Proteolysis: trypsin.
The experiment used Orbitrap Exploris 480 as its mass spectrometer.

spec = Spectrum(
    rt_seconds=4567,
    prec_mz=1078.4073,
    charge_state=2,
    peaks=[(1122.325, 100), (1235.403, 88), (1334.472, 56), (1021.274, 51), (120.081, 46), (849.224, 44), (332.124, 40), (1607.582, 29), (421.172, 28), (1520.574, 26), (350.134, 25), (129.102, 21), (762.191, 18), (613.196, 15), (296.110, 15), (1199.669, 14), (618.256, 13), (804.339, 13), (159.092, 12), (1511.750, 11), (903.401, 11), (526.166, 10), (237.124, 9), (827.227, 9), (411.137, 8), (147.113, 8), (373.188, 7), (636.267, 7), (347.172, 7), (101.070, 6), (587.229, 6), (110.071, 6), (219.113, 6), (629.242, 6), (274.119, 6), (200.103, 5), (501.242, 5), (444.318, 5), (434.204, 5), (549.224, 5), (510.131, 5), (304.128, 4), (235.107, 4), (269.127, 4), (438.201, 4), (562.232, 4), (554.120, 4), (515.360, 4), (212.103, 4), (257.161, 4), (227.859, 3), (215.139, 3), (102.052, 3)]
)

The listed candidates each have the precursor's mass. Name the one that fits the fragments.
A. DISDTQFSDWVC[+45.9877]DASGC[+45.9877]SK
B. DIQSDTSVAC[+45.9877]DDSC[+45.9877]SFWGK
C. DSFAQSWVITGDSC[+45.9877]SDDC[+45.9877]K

C, DSFAQSWVITGDSC[+45.9877]SDDC[+45.9877]K. Matched b and y ions stand at 1 for A, 1 for B and 17 for C.

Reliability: very high
Ions assigned:
mz,ion
101.070,Q immonium
120.081,F immonium
129.102,y1-H2O
147.113,y1
159.092,W immonium
200.103,int. AQ
215.139,int. IT
219.113,int. FA
235.107,int. SF
274.119,int. SW
296.110,y2
332.124,b3-H2O
347.172,int. FAQ
350.134,b3
373.188,int. SWV
411.137,y3
421.172,b4
434.204,int. SFAQ
501.242,int. QSWV
526.166,y4
549.224,b5
613.196,y5
618.256,b6-H2O
636.267,b6
762.191,y6
804.339,b7-H2O
849.224,y7
903.401,b8-H2O
1021.274,y9
1122.325,y10
1235.403,y11
1334.472,y12
1520.574,y13
1607.582,y14